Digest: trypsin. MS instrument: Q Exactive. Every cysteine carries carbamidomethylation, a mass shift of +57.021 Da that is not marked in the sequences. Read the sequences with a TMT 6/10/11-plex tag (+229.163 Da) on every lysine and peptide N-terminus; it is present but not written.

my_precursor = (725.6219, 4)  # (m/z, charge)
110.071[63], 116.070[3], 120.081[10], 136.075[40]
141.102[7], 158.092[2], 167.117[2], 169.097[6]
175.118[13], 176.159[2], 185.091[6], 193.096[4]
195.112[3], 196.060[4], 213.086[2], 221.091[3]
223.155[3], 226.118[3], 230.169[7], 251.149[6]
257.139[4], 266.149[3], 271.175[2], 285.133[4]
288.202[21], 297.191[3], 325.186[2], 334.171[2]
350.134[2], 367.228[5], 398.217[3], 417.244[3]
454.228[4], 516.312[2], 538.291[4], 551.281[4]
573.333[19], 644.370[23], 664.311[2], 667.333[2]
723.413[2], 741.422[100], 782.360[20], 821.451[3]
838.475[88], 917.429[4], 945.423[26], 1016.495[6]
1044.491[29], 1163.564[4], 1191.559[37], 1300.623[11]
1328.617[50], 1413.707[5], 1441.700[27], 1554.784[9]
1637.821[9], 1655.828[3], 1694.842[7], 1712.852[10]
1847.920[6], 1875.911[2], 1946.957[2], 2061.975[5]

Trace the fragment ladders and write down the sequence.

The 4+ precursor at m/z 725.6219 corresponds to a neutral mass of 2898.458 Da.

y series | from C-terminus | start H2O + H+ (19.018):
y1 175.118: +156.100 = R
y2 288.202: +113.084 = L/I
y3 417.244: +129.042 = E
y4 516.312: +99.068 = V
y5 573.333: +57.021 = G
y6 644.370: +71.037 = A
y7 741.422: +97.052 = P
y8 838.475: +97.053 = P
Last y ion to MH+: 2060.99 = residues not identified by this step

From a start of one proton (1.007), the b ions read from the N-terminal end:
b1 367.228: +366.221 = H with the terminal +229.16
b3 538.291: +171.063 = maybe G + N; order not shown
b4 667.333: +129.042 = E
b5 782.360: +115.027 = D
b6 945.423: +163.063 = Y
b7 1044.491: +99.068 = V
b8 1191.559: +147.068 = F
b9 1328.617: +137.058 = H
b10 1441.700: +113.083 = L/I
b11 1554.784: +113.084 = L/I
b12 1655.828: +101.044 = T
b13 1712.852: +57.024 = G
b14 1875.911: +163.059 = Y
b15 1946.957: +71.046 = A
b16 2061.975: +115.018 = D

Putting the steps together: H[171.063]EDYVFHLLTGYADPPAGVELR. This is not a full sequence. L = Leu or Ile.

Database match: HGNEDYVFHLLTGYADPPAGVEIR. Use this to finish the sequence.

171.063 Da is GN, whose residues add up to 171.064.
The peptide's calculated mass is 2898.450 Da.

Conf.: 99%
Peak assignments:
| m/z | ion |
|---|---|
| 175.118 | y1 |
| 288.202 | y2 |
| 417.244 | y3 |
| 516.312 | y4 |
| 573.333 | y5 |
| 644.370 | y6 |
| 741.422 | y7 |
| 838.475 | y8 |
| 367.228 | b1 |
| 538.291 | b3 |
| 667.333 | b4 |
| 334.171 | b4 2+ |
| 782.360 | b5 |
| 945.423 | b6 |
| 1044.491 | b7 |
| 1191.559 | b8 |
| 1328.617 | b9 |
| 1441.700 | b10 |
| 1554.784 | b11 |
| 1655.828 | b12 |
| 1712.852 | b13 |
| 1875.911 | b14 |
| 1946.957 | b15 |
| 2061.975 | b16 |
| 158.092 | y1-NH3 |
| 271.175 | y2-NH3 |
| 723.413 | y7-H2O |
| 821.451 | y8-NH3 |
| 1637.821 | b12-H2O |
| 1694.842 | b13-H2O |
| 917.429 | a6 |
| 1016.495 | a7 |
| 1163.564 | a8 |
| 1300.623 | a9 |
| 1413.707 | a10 |
| 1847.920 | a14 |
| 141.102 | int(PA-CO) |
| 167.117 | int(PP-CO) |
| 169.097 | int(PA) |
| 185.091 | int(DP-CO) |
| 193.096 | int(GY-CO) |
| 195.112 | int(PP) |
| 213.086 | int(DP) |
| 221.091 | int(GY) |
| 223.155 | int(HL-CO) |
| 226.118 | int(PAG) |
| 251.149 | int(HL) |
| 257.139 | int(FH-CO) |
| 266.149 | int(PPA) |
| 285.133 | int(FH) |
| 325.186 | int(PAGV) |
| 350.134 | int(YAD) |
| 398.217 | int(FHL) |
| 454.228 | int(PAGVE) |
| 551.281 | int(PPAGVE) |
| 110.071 | Imm-H |
| 120.081 | Imm-F |
| 136.075 | Imm-Y |
| 230.169 | intact tag |